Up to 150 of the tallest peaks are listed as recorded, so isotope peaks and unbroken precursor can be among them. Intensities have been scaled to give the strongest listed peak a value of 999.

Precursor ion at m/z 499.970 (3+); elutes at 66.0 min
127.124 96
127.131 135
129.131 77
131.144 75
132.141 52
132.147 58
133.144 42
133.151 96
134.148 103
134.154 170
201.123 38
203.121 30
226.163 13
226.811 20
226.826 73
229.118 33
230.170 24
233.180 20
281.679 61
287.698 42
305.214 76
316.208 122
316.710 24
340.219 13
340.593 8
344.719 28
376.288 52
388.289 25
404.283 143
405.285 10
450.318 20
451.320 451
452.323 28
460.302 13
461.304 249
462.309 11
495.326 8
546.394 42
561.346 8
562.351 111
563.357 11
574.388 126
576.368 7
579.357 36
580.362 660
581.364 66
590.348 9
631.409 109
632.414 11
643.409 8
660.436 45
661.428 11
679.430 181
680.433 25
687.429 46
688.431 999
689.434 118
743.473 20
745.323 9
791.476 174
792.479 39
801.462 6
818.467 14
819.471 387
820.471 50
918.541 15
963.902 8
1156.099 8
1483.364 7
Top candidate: [+304.2071]-VGLGGMVEK[+304.2071]
Confidence: confident
Molecular formula: C54[13C]14H118N12[15N]4O18S | Bond coverage: 8 of 8 | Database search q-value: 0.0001 | Taxon: Bdellovibrio bacteriovorus
Labelled peaks: b5 688.431 | y2 580.362 | y1 451.320 | b6 819.471 | b2 461.304 | y3 679.430 | a6 791.476 | reporter ion 134.154 | b1 404.283 | reporter ion 127.131 | b3 574.388 | b5 iso1 689.434 | y2-H2O 562.351 | b4 631.409 | reporter ion 134.148 | reporter ion 127.124 | reporter ion 133.151 | reporter ion 129.131 | intact tag 305.214 | reporter ion 131.144 | y2 iso1 581.364 | y2-H2O++ 281.679 | reporter ion 132.147 | reporter ion 132.141 | a1 376.288 | b6 iso1 820.471 | a5 660.436 | reporter ion 133.144 | a3 546.394 | a6 iso1 792.479 | internal-VE-CO 201.123 | internal-VE 229.118 | y1 iso1 452.323 | y3 iso1 680.433 | b7 918.541 | y3++ 340.219 | y1++ 226.163 | y2-H2O iso1 563.357 | b2 iso1 462.309 | b4 iso1 632.414 | b1 iso1 405.285 | b6-H2O 801.462

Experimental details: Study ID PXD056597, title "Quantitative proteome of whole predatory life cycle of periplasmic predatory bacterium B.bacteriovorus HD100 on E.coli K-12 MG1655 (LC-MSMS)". Sample: Bdellovibrio bacteriovorus HD100. Recorded for this sample: strain: HD100 and K-12 MG1655; material: cell pellet; genotype: wild type; medium: Ca/HEPES buffer. Cleaved with trypsin. Tandem mass spectra were obtained on Orbitrap Fusion Lumos.